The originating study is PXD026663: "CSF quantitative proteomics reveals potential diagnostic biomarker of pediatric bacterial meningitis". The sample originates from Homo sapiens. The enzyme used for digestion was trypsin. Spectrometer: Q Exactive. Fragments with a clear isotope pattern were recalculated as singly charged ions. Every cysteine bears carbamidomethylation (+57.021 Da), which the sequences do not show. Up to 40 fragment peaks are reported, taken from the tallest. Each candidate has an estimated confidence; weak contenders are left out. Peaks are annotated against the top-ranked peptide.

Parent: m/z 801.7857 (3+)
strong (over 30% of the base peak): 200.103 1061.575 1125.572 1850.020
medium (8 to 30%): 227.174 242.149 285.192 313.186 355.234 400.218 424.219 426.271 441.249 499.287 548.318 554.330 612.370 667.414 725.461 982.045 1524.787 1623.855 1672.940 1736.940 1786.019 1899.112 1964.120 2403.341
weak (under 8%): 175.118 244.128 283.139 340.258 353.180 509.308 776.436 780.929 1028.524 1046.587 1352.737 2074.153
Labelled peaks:
1125.572	y9
1061.575	y9-CH4SO
200.103	b3
1850.020	y16
1736.940	y15
313.186	b4
285.192	a4
242.149	internal-LQ
1623.855	y14
1899.112	y17-CH4SO
1524.787	y13
400.218	internal-VGDK
1786.019	y16-CH4SO
424.219	b5-NH3
1672.940	y15-CH4SO
2403.341	precursor
554.330	b6
227.174	internal-LL
355.234	internal-LQL
667.414	b7
441.249	b5
548.318	y4
426.271	internal-ALQL
175.118	y1
2074.153	y18-NH3
1028.524	y8
776.436	y6
1352.737	y11
244.128	internal-DK
340.258	internal-LLL
Top hit: AGALQLLLVGDKVPHDLDM(+15.99)LLR 0.99
Mods: oxidation on M19; Elemental formula: C107H183N29O31S; Monoisotopic mass: 2402.3356 Da; Share of listed intensity explained: 86%; From protein: Phospholipid transfer protein (PLTP, P55058); Residues: 283-304; Taxon: Homo sapiens; Observed mass: 2402.335 Da